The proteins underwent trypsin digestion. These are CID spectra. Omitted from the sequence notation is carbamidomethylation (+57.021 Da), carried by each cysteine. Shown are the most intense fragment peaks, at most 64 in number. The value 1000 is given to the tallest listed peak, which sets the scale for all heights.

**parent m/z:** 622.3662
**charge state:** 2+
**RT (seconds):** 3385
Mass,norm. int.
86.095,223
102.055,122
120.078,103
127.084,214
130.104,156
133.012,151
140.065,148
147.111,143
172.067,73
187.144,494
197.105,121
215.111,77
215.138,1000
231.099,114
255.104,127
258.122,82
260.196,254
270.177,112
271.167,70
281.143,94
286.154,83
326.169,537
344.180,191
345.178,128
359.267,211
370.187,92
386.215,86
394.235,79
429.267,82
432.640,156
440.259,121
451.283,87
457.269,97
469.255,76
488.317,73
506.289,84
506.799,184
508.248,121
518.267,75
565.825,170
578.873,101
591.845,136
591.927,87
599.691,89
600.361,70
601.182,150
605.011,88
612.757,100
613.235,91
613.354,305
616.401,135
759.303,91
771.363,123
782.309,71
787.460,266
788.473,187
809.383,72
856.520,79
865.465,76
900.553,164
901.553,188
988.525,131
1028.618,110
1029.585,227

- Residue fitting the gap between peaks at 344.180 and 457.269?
  The gap comes to 113.089. The residue that fits is leucine or isoleucine (L/I), residue mass 113.084.

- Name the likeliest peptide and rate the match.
  LTELGNSAVVLK
Posterior probability: 99%

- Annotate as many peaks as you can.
  86.095 is imm(L/I) | 102.055 is imm(E) | 147.111 is y_1 | 187.144 is a_2 | 215.138 is b_2 | 231.099 is internal-TE | 260.196 is y_2 | 326.169 is b_3-H2O | 344.180 is b_3 | 359.267 is y_3 | 394.235 is y_8^2 | 429.267 is a_4 | 457.269 is b_4 | 506.289 is y_10-H2O^2 | 565.825 is y_11^2 | 613.354 is parent-H2O^2 | 616.401 is y_6 | 787.460 is y_8 | 900.553 is y_9 | 901.553 is y_9+i | 1029.585 is y_10

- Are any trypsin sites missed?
  None present.

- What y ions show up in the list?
  y1, y2, y3, y6, y8, y9, y10 and y11.

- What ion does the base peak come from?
  What appears at m/z 215.138 is b_2, namely the first 2 residues (LT), charge 1+.

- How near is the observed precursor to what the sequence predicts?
  Theory gives m/z 622.3665; the error is then -0.4 ppm.